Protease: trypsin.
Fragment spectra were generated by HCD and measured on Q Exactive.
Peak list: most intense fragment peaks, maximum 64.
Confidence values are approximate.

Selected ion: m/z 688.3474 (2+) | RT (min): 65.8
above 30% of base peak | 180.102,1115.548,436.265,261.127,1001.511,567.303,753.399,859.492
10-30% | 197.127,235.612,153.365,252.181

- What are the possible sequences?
  IM[Oxidation]NTFSVMPSPK[Label:13C(6)15N(2)] (very strong, 99%)

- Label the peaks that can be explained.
  m/z 1115.548: y10
m/z 436.265: y4
m/z 261.127: b2
m/z 1001.511: y9
m/z 567.303: y5
m/z 753.399: y7
m/z 197.127: b2-CH4SO
m/z 252.181: y2

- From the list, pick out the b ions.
  b2.